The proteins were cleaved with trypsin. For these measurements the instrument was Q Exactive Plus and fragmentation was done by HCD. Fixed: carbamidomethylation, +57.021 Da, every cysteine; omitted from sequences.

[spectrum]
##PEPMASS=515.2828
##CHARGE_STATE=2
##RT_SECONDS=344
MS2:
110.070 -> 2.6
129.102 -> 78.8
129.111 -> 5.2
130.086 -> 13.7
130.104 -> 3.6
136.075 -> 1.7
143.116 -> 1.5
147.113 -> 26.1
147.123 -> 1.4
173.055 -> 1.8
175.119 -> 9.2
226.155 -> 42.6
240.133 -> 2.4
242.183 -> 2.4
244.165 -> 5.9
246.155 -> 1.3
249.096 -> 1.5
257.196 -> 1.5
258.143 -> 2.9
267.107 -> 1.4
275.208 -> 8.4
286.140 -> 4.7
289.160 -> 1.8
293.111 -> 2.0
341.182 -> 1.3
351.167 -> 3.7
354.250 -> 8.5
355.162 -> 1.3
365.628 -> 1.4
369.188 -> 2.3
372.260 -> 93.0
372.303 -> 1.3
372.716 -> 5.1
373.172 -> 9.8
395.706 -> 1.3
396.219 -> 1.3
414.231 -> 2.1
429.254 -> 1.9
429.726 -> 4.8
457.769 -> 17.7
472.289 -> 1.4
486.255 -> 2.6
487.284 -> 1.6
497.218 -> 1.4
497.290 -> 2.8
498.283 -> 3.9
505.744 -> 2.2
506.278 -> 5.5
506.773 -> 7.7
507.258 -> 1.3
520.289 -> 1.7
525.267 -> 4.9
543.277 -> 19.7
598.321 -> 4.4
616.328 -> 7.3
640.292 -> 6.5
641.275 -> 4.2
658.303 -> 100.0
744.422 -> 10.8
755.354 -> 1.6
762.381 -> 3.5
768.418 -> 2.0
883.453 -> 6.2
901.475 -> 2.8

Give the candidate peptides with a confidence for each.
#1 DGLKEDPKK: confident

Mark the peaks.
129.10 is y1-H2O | 130.09 is y1-NH3 | 130.10 is y1-H2O iso1 | 147.11 is y1 | 173.06 is b2 | 226.16 is internal-PK | 257.20 is y2-H2O | 258.14 is a3 | 275.21 is y2 | 286.14 is b3 | 341.18 is internal-DPK | 354.25 is y3-H2O | 355.16 is internal-KED-H2O | 372.26 is y3 | 372.72 is y6++ | 373.17 is internal-KED | 396.22 is b4-H2O | 414.23 is b4 | 429.25 is y7++ | 457.77 is y8++ | 486.26 is internal-LKED | 487.28 is y4 | 506.28 is prec-H2O++ | 506.77 is prec-NH3++ | 525.27 is b5-H2O | 543.28 is b5 | 598.32 is y5-H2O | 616.33 is y5 | 640.29 is b6-H2O | 641.28 is b6-NH3 | 658.30 is b6 | 744.42 is y6 | 755.35 is b7 | 883.45 is b8